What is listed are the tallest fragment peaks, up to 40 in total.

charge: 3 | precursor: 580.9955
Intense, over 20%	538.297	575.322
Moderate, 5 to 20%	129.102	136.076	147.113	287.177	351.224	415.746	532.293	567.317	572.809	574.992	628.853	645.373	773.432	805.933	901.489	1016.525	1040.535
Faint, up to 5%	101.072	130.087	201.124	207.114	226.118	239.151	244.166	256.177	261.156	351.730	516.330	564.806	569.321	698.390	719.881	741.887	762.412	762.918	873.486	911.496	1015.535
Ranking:
  LSQRPTVEELRERK, probability 90%
Modified residues: none | Elemental formula: C73H129N25O24 | Calculated mass: 1739.9642 Da | Precursor error: +0.3 ppm | Intensity explained: 39% | Bond coverage: 6 of 13 | Organism: Homo sapiens | Precursor neutral mass: 1739.965 Da | Order taken from the database: L1-S2, Q3-R4, P5-E8, L10-E12
Identified fragments: [(575.322, "p-NH3(3+)"), (351.224, "y5(2+)"), (129.102, "y1-H2O"), (574.992, "p-H2O(3+)"), (1040.535, "b9"), (628.853, "y10(2+)"), (805.933, "y13-NH3(2+)"), (147.113, "y1"), (415.746, "y6(2+)"), (911.496, "b8"), (130.087, "y1-NH3"), (698.390, "y11-NH3(2+)"), (201.124, "b2"), (101.072, "Imm-Q"), (719.881, "b12(2+)"), (762.918, "y12-NH3(2+) 13C"), (762.412, "y12-NH3(2+)")]

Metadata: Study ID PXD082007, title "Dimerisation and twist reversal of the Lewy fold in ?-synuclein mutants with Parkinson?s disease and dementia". Sample origin: Homo sapiens. Sample details: material: brain; extract: sarkosyl-insoluble fraction; clinical group: Parkinson's disease; method: label-free LC-MS/MS, Q Exactive Plus. Proteolysis was carried out with trypsin. The fragmentation method was HCD.